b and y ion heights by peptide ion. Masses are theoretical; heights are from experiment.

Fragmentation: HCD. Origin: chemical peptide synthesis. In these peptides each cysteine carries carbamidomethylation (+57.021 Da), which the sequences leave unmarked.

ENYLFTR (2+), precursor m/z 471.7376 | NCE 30
(175.119, 200) = y1;
(244.093, 150) = b2;
(268.663, 10) = y4²⁺;
(276.167, 250) = y2;
(407.156, 30) = b3;
(407.216, 20) = y6²⁺;
(423.235, 999) = y3;
(536.319, 549) = y4;
(699.382, 360) = y5;
(813.425, 50) = y6

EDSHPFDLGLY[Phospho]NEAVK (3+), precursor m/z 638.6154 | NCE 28
(147.113, 310) = y1;
(246.181, 80) = y2;
(317.218, 90) = y3;
(414.662, 20) = b7²⁺;
(446.261, 40) = y4;
(458.712, 509) = y7²⁺;
(469.168, 120) = b4;
(487.223, 549) = y8²⁺;
(499.714, 30) = b9²⁺;
(543.765, 90) = y9²⁺;
(560.304, 230) = y5;
(723.339, 80) = y12²⁺;
(803.333, 999) = y6;
(828.316, 380) = b7;
(916.418, 250) = y7;
(941.400, 140) = b8;
(973.439, 509) = y8;
(998.421, 440) = b9;
(1111.505, 30) = b10

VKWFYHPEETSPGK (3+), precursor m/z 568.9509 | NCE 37
(147.113, 200) = y1;
(204.134, 200) = y2;
(228.171, 150) = b2;
(301.187, 919) = y3;
(388.219, 190) = y4;
(414.250, 50) = b3;
(422.706, 190) = y8²⁺;
(489.267, 90) = y5;
(491.235, 180) = y9²⁺;
(572.767, 60) = y10²⁺;
(618.309, 150) = y6;
(646.301, 60) = y11²⁺;
(739.341, 120) = y12²⁺;
(747.352, 140) = y7;
(844.405, 999) = y8;
(861.441, 20) = b6;
(981.464, 140) = y9;
(1144.527, 100) = y10

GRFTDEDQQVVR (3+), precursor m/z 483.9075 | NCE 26
(175.119, 290) = y1;
(187.132, 10) = y3²⁺;
(214.130, 70) = b2;
(251.161, 30) = y4²⁺;
(274.187, 569) = y2;
(289.140, 30) = b5²⁺;
(315.190, 60) = y5²⁺;
(353.661, 80) = b6²⁺;
(361.198, 50) = b3;
(372.704, 40) = y6²⁺;
(373.256, 929) = y3;
(411.175, 280) = b7²⁺;
(462.246, 210) = b4;
(475.204, 160) = b8²⁺;
(501.314, 999) = y4;
(539.233, 130) = b9²⁺;
(577.273, 609) = b5;
(588.768, 40) = b10²⁺;
(629.373, 280) = y5;
(706.315, 579) = b6;
(744.400, 130) = y6;
(821.342, 519) = b7;
(873.442, 10) = y7;
(949.401, 160) = b8;
(1077.460, 60) = b9;
(1176.528, 10) = b10

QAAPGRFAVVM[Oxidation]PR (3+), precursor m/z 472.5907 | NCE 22
(200.103, 90) = b2;
(259.641, 50) = y4²⁺;
(271.140, 70) = b3;
(272.172, 40) = y2;
(309.176, 40) = y5²⁺;
(419.207, 90) = y3;
(518.276, 240) = y4;
(524.790, 190) = y9²⁺;
(573.316, 999) = y10²⁺;
(608.835, 500) = y11²⁺;
(617.344, 150) = y5;
(644.353, 140) = y12²⁺;
(688.381, 30) = y6

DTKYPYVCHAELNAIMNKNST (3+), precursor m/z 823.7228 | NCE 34
(104.052, 110) = imm M;
(120.066, 60) = y1;
(173.092, 10) = b3²⁺;
(207.098, 80) = y2;
(217.082, 170) = b2;
(282.143, 60) = y5²⁺;
(321.140, 60) = y3;
(345.177, 330) = b3;
(404.205, 20) = y7²⁺;
(449.235, 330) = y4;
(508.240, 999) = b4;
(563.278, 240) = y5;
(582.761, 50) = b9²⁺;
(605.293, 40) = b5;
(618.279, 60) = b10²⁺;
(682.801, 80) = b11²⁺;
(694.319, 250) = y6;
(721.856, 20) = y13²⁺;
(739.343, 70) = b12²⁺;
(768.356, 70) = b6;
(796.364, 160) = b13²⁺;
(807.403, 60) = y7;
(831.883, 160) = b14²⁺;
(851.406, 20) = y15²⁺;
(867.425, 30) = b7;
(878.440, 90) = y8;
(888.425, 30) = b15²⁺;
(981.464, 110) = y17²⁺;
(992.483, 60) = y9;
(1027.455, 40) = b8;
(1062.996, 20) = y18²⁺

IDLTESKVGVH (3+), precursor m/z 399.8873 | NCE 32
(156.077, 999) = y1;
(229.118, 494) = b2;
(255.145, 92) = y2;
(312.167, 413) = y3;
(313.685, 126) = y6²⁺;
(378.206, 69) = y7²⁺;
(411.235, 436) = y4;
(428.730, 310) = y8²⁺;
(485.272, 69) = y9²⁺;
(539.330, 161) = y5;
(542.785, 126) = y10²⁺;
(626.362, 551) = y6;
(755.405, 356) = y7;
(856.452, 413) = y8

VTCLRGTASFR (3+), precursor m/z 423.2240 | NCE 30
(175.119, 70) = y1;
(201.123, 80) = b2;
(397.717, 20) = y7²⁺;
(409.219, 20) = y3;
(454.259, 80) = y8²⁺;
(480.257, 20) = y4;
(534.274, 529) = y9²⁺;
(584.798, 999) = y10²⁺;
(638.326, 50) = y6

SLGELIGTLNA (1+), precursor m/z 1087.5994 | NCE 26
(201.123, 60) = b2;
(204.098, 130) = y2;
(258.145, 30) = b3;
(317.182, 80) = y3;
(387.187, 390) = b4;
(418.230, 30) = y4;
(475.251, 190) = y5;
(500.271, 999) = b5;
(588.335, 490) = y6;
(613.356, 699) = b6;
(670.377, 200) = b7;
(701.419, 190) = y7;
(771.425, 569) = b8;
(830.462, 40) = y8;
(884.509, 320) = b9;
(887.483, 70) = y9;
(998.552, 160) = b10

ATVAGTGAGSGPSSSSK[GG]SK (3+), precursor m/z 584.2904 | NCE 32
(147.113, 60) = y1;
(173.092, 480) = b2;
(234.145, 190) = y2;
(272.160, 230) = b3;
(343.198, 130) = b4;
(369.193, 40) = y6²⁺;
(461.235, 509) = y8²⁺;
(476.283, 160) = y3;
(489.746, 260) = y9²⁺;
(501.267, 30) = b6;
(533.262, 100) = y10²⁺;
(561.773, 170) = y11²⁺;
(563.315, 350) = y4;
(597.291, 160) = y12²⁺;
(625.802, 270) = y13²⁺;
(650.347, 490) = y5;
(676.326, 210) = y14²⁺;
(686.347, 20) = b9;
(704.837, 500) = y15²⁺;
(737.379, 599) = y6;
(740.355, 559) = y16²⁺;
(789.890, 170) = y17²⁺;
(824.411, 490) = y7;
(921.464, 999) = y8;
(978.485, 869) = y9;
(1065.517, 390) = y10;
(1122.539, 689) = y11;
(1193.576, 150) = y12;
(1250.597, 130) = y13;
(1408.666, 30) = y15

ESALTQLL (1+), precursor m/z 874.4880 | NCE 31
(132.102, 230) = y1;
(288.119, 999) = b3;
(401.203, 539) = b4;
(502.251, 350) = b5;
(743.393, 430) = b7

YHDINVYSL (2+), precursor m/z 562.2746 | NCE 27
(132.102, 210) = y1;
(219.134, 769) = y2;
(301.130, 90) = b2;
(322.145, 20) = b5²⁺;
(371.680, 50) = b6²⁺;
(382.197, 80) = y3;
(416.156, 50) = b3;
(453.211, 30) = b7²⁺;
(496.727, 100) = b8²⁺;
(529.241, 50) = b4;
(643.283, 230) = b5;
(742.352, 999) = b6;
(905.415, 559) = b7;
(992.447, 150) = b8

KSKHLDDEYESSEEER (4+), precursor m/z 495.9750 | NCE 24
(175.119, 90) = y1;
(281.627, 20) = y4²⁺;
(304.162, 150) = y2;
(325.143, 120) = y5²⁺;
(344.229, 10) = b3;
(368.659, 100) = y6²⁺;
(412.717, 40) = b7²⁺;
(415.863, 60) = b10³⁺;
(433.204, 480) = y3;
(444.874, 40) = b11³⁺;
(477.238, 400) = b8²⁺;
(558.770, 999) = b9²⁺;
(562.247, 529) = y4;
(594.372, 10) = b5;
(623.291, 839) = b10²⁺;
(649.279, 420) = y5;
(666.807, 320) = b11²⁺;
(710.323, 120) = b12²⁺;
(736.311, 400) = y6;
(774.844, 40) = b13²⁺;
(824.426, 10) = b7;
(865.353, 10) = y7;
(953.469, 30) = b8

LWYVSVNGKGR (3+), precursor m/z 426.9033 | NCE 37
(175.119, 110) = y1;
(232.140, 80) = y2;
(266.154, 80) = y5²⁺;
(300.171, 160) = b2;
(315.688, 40) = y6²⁺;
(359.204, 140) = y7²⁺;
(360.235, 40) = y3;
(408.738, 50) = y8²⁺;
(417.257, 220) = y4;
(490.270, 10) = y9²⁺;
(531.300, 490) = y5;
(630.368, 190) = y6;
(717.400, 999) = y7;
(816.469, 230) = y8;
(979.532, 60) = y9